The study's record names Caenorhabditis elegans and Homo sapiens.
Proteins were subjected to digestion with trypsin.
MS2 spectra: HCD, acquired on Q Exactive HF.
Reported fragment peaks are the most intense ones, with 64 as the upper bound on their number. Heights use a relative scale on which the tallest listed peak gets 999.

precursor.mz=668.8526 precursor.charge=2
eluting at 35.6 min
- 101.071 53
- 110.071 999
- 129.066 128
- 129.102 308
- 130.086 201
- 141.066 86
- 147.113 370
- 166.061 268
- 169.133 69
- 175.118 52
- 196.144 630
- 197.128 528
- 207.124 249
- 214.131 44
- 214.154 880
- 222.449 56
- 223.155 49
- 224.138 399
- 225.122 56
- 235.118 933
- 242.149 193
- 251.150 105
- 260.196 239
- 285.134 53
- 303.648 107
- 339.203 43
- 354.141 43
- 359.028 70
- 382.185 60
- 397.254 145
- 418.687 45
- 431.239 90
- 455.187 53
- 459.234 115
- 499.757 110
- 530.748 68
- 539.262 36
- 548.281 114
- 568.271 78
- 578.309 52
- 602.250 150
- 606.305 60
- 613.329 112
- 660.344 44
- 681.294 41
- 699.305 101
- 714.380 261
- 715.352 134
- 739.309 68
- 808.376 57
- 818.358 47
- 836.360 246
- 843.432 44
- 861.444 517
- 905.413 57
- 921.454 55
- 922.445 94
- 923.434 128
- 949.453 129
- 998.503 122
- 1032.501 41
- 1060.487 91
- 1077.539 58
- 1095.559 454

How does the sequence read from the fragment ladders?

The precursor is at m/z 668.8526, its charge is 2+, and its neutral mass is 1335.691 Da.

Take water plus a proton (19.018) as the start and read the y series from the C-terminus:
y1 147.113: +128.095 = K
y2 260.196: +113.083 = L/I
y3 397.254: +137.058 = H
y5 613.329: +216.075 = maybe D + T, or E + S; order not shown
y6 714.380: +101.051 = T
y7 861.444: +147.064 = F
y8 998.503: +137.059 = H
y9 1095.559: +97.056 = P
From: last y ion; to: whole peptide (MH+); difference: 241.14 = maybe L/I + Q; order not shown

From a start of one proton (1.007), the b ions read from the N-terminal end:
b2 242.149: +241.142 = maybe L/I + Q; order not shown
b3 339.203: +97.054 = P

Reading, N- to C-terminus: <gap 241.142>PHFT<gap 216.075>HLK (unresolved stretches are given as masses). L = Leu or Ile.

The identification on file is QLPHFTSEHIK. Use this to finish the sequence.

QL accounts for the 241.142 gap (calc. 241.143).
SE accounts for the 216.075 gap (calc. 216.075).
Calculated mass 1335.694 Da; observed 1335.691 Da.

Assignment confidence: 0.99
What each peak is: 101.071 = a1+; 110.071 = immonium H; 129.102 = y1-H2O+; 130.086 = y1-NH3+; 147.113 = y1+; 207.124 = internal-PH-CO; 214.154 = a2+; 223.155 = internal-HI-CO; 224.138 = b2-H2O+; 225.122 = b2-NH3+; 235.118 = internal-PH; 242.149 = b2+; 251.150 = internal-HI; 260.196 = y2+; 285.134 = internal-HF; 339.203 = b3+; 354.141 = internal-SEH; 382.185 = internal-PHF; 397.254 = y3+; 455.187 = internal-TSEH; 459.234 = b4-NH3+; 499.757 = y8++; 530.748 = b9-NH3++; 539.262 = b9++; 548.281 = y9++; 606.305 = b5-NH3+; 613.329 = y5+; 660.344 = precursor-NH3++; 699.305 = internal-PHFTSE; 714.380 = y6+; 843.432 = y7-H2O+; 861.444 = y7+; 922.445 = b8-H2O+; 923.434 = b8-NH3+; 998.503 = y8+; 1060.487 = b9-NH3+; 1077.539 = y9-H2O+; 1095.559 = y9+